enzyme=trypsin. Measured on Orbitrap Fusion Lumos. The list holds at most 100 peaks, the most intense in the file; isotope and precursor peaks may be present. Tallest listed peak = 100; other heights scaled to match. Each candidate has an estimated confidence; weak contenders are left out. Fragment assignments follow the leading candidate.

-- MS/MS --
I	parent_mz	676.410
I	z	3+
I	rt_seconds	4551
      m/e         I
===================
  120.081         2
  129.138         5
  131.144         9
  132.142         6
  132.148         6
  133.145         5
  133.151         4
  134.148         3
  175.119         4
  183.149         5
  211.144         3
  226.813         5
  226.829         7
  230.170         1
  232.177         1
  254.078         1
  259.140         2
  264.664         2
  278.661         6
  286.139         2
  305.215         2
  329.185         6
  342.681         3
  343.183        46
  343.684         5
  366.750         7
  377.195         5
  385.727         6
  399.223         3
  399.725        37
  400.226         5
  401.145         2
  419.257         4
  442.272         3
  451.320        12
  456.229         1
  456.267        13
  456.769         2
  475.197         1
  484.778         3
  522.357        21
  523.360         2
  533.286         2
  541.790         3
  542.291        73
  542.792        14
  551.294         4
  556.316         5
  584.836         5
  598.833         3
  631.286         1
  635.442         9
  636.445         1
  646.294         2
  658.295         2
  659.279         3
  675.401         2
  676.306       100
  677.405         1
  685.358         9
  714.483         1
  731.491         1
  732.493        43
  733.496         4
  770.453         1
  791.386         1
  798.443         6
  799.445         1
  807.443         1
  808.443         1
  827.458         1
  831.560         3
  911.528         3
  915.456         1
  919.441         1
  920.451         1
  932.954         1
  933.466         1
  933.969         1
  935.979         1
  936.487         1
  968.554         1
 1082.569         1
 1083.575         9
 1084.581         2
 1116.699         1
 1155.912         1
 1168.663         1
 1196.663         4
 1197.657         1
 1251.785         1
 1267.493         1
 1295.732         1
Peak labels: 451.320 (y1), 522.357 (y2), 635.442 (y3), 732.493 (y4), 366.750 (y4++), 831.560 (y5), 1116.699 (y8), 419.257 (b1), 556.316 (b2), 278.661 (b2++), 685.358 (b3), 343.183 (b3++), 798.443 (b4), 399.725 (b4++), 911.528 (b5), 456.267 (b5++), 968.554 (b6), 484.778 (b6++), 1083.575 (b7), 542.291 (b7++), 1196.663 (b8), 598.833 (b8++), 1295.732 (b9), 714.483 (y4-H2O), 533.286 (b7-H2O++), 770.453 (a4), 1168.663 (a8), 183.149 (int(PL-CO)), 211.144 (int(PL)), 286.139 (int(IGD)), 399.223 (int(IIGD)), 305.215 (whole tag), 129.138 (reporter ion), 131.144 (reporter ion), 132.142 (reporter ion), 132.148 (reporter ion), 133.145 (reporter ion), 133.151 (reporter ion), 134.148 (reporter ion), 343.684 (b3++ 13C), 400.226 (b4++ 13C), 456.769 (b5++ 13C), 523.360 (y2 13C), 542.792 (b7++ 13C), 636.445 (y3 13C), 733.496 (y4 13C), 799.445 (b4 13C), 1084.581 (b7 13C), 1197.657 (b8 13C)
Top candidate: (+304.21)-NHEIIGDIVPLAK(+304.21)
Probability: 99%
PTMs: a TMTpro tag on the N-terminus and a TMTpro tag on K13 | Elemental formula: C80[13C]14H157N19[15N]4O25 | Monoisotopic mass: 2026.2072 Da | Matched intensity: 69% | Cleavages seen: 12 of 12 | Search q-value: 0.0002 | Precursor neutral mass: 2026.208 Da | Residues the ladder does not order: none